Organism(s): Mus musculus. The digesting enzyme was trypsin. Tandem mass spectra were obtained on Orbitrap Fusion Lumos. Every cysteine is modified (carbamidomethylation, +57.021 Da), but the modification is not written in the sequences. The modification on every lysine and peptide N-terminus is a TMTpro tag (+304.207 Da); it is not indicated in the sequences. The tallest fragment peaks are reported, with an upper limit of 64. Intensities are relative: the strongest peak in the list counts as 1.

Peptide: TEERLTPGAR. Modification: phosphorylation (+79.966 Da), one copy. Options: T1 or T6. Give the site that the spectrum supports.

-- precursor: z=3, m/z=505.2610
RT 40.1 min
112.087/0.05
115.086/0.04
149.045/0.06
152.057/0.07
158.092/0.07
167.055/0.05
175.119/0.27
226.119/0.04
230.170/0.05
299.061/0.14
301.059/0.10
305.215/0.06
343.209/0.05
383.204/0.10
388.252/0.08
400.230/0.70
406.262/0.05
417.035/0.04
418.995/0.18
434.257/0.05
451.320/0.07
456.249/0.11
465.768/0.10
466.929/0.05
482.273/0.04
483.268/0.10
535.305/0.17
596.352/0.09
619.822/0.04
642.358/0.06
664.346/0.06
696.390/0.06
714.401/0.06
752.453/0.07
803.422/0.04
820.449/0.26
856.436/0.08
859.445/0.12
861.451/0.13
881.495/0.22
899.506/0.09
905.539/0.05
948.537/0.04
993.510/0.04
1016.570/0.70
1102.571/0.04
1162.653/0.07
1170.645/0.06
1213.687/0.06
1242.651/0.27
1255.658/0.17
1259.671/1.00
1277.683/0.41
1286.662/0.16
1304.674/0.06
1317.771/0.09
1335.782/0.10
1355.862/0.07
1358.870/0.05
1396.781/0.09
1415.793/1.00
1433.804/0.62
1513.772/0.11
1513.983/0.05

Judged by b2 at 535.305, b3 at 664.346 and b4 at 820.449, the fit is to T6 and not to T1. Modified at T6: TEERLT(ph)PGAR.

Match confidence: very strong, 99%
Fragment annotation: 112.09 = Imm-R-NH3, 158.09 = y1-NH3, 175.12 = y1, 226.12 = PGA internal, 305.22 = intact tag, 383.20 = y4-NH3, 400.23 = y4, 406.26 = b1, 483.27 = y5-H3PO4, 535.31 = b2, 596.35 = y6-H3PO4, 664.35 = b3, 752.45 = y7-H3PO4, 803.42 = b4-NH3, 820.45 = b4, 881.50 = y8-H3PO4, 1016.57 = b6-H3PO4, 1170.65 = b8-H3PO4, 1513.77 = parent